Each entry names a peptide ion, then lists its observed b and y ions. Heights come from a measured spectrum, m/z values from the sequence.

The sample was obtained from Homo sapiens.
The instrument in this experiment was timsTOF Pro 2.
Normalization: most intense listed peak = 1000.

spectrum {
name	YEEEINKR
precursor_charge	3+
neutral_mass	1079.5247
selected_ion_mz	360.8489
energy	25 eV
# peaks
293.1132/250 b2
303.2139/318 y2
330.1954/254 y5++
417.2568/825 y3
422.1558/371 b3
459.2380/357 y7++
530.3409/1000 y4
551.1984/114 b4
659.3835/997 y5
788.4261/246 y6
}

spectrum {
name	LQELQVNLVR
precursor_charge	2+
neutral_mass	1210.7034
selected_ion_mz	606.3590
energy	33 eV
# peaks
242.1499/198 b2
274.1874/115 y2
371.1925/248 b3
387.2714/179 y3
484.2766/122 b4
501.3144/392 y4
600.3828/355 y5
612.3351/142 b5
711.4036/85 b6
728.4413/1000 y6
841.5254/913 y7
938.5306/102 b8
970.5680/974 y8
1037.5990/85 b9
1098.6266/124 y9
}

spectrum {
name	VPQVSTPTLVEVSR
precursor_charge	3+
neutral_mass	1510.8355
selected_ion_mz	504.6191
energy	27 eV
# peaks
262.1510/475 y2
295.1689/546 y5++
325.1870/806 b3
351.7109/398 y6++
361.2194/286 y3
424.2554/301 b4
450.7611/393 y8++
490.2620/1000 y4
511.2875/271 b5
589.3304/617 y5
594.3351/679 y11++
612.3351/449 b6
702.4145/638 y6
709.3879/163 b7
803.4622/260 y7
810.4356/173 b8
900.5149/306 y8
923.5197/117 b9
1022.5881/449 b10
}

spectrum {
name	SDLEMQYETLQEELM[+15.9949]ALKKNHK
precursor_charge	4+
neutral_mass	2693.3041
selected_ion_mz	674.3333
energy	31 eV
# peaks
398.2146/864 y3
445.1929/534 b4
493.2842/1000 y8++
549.8262/602 y9++
576.2334/761 b5
678.8688/636 y11++
704.2920/625 b6
742.8981/648 y12++
799.4402/966 y13++
849.9640/705 y14++
867.3553/500 b7
914.4853/955 y15++
996.0170/864 y16++
996.3979/330 b8
1125.5665/386 y18++
}

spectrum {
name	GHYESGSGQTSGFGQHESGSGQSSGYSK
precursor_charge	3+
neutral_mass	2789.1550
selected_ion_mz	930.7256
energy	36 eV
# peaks
358.1510/1000 b3
487.1936/250 b4
541.2617/798 y5
631.2471/762 b6
655.7840/643 y13++
718.2791/333 b7
719.8133/607 y14++
756.3522/548 y7
813.3737/500 y8
893.8850/417 y18++
900.4058/488 y9
1036.9489/333 y21++
1044.4592/869 y11
1108.9756/881 y23++
1152.4916/762 y24++
1295.5287/643 b13
1298.5446/583 y26++
1352.5502/119 b14
}

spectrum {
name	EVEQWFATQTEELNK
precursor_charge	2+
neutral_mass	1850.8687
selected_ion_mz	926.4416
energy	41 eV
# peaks
261.1557/583 y2
374.2398/797 y3
486.2195/684 b4
503.2824/696 y4
632.3250/1000 y5
672.2988/329 b5
733.3727/633 y6
861.4312/620 y7
962.4789/456 y8
991.4520/633 b8
1033.5160/886 y9
1180.5845/646 y10
1349.6008/583 b11
1366.6638/684 y11
1478.6434/759 b12
1591.7275/747 b13
}

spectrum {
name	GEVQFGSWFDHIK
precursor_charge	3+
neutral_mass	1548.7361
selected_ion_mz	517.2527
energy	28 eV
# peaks
423.2189/457 y6++
466.7349/681 y7++
495.2456/1000 y8++
512.2827/536 y4
568.7798/72 y9++
659.3511/623 y5
682.3433/406 y11++
702.3226/478 b12++
845.4304/370 y6
932.4625/152 y7
989.4839/167 y8
1136.5524/333 y9
1264.6110/159 y10
}

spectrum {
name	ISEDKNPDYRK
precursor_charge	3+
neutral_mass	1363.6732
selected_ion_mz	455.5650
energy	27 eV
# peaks
339.6821/297 y5++
344.1690/218 b6++
445.1929/198 b4
460.7511/450 y7++
466.2773/604 y3
518.2645/263 y8++
581.3042/176 y4
582.7858/213 y9++
609.7911/232 b10++
626.3018/289 y10++
678.3569/651 y5
687.3308/246 b6
784.3835/31 b7
792.3999/1000 y6
920.4948/145 y7
1035.5217/207 y8
1164.5643/113 y9
}

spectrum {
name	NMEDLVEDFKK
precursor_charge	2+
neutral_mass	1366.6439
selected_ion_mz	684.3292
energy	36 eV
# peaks
246.0907/166 b2
375.1333/263 b3
422.2762/156 y3
490.1602/546 b4
537.3031/532 y4
603.2443/454 b5
666.3457/1000 y5
702.3127/293 b6
765.4141/375 y6
831.3553/288 b7
878.4982/288 y7
946.3823/327 b8
993.5251/181 y8
1122.5677/458 y9
1253.6083/146 y10
}

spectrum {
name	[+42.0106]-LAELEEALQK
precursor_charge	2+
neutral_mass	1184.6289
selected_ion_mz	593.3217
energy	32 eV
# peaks
275.1714/682 y2
356.1816/1000 b3
388.2554/659 y3
459.2926/720 y4
469.2657/508 b4
588.3351/500 y5
598.3083/99 b5
717.3777/818 y6
727.3509/939 b6
798.3880/477 b7
830.4618/432 y7
959.5044/409 y8
1030.5415/462 y9
}

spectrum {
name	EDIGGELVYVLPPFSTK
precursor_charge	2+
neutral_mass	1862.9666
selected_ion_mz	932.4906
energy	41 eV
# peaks
472.2038/208 b5
579.3137/767 y5
601.2464/175 b6
676.3665/1000 y6
714.3304/850 b7
789.4505/517 y7
813.3989/675 b8
888.5189/308 y8
976.4622/358 b9
1051.5823/908 y9
1075.5306/383 b10
1150.6506/533 y10
1188.6146/100 b11
1263.7347/383 y11
}

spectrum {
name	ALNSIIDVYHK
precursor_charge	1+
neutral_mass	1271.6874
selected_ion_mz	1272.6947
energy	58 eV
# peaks
386.2034/606 b4
447.2350/627 y3
546.3035/649 y4
612.3715/532 b6
661.3304/702 y5
727.3985/606 b7
774.4145/564 y6
826.4669/575 b8
887.4985/351 y7
974.5306/521 y8
989.5302/468 b9
1088.5735/1000 y9
1126.5891/713 b10
}

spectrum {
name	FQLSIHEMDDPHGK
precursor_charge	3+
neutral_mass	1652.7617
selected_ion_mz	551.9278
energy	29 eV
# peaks
204.1343/236 y2
276.1343/228 b2
277.1401/202 y5++
341.1932/373 y3
438.2459/677 y4
533.2245/304 y9++
553.2729/202 y5
589.3344/213 b5
589.7666/202 y10++
633.2826/772 y11++
657.2952/388 b11++
668.2998/141 y6
689.8246/1000 y12++
726.3933/186 b6
753.8539/487 y13++
754.3354/236 b13++
799.3403/319 y7
855.4359/266 b7
928.3829/593 y8
986.4764/38 b8
1065.4418/270 y9
1216.5303/42 b10
1265.5579/209 y11
}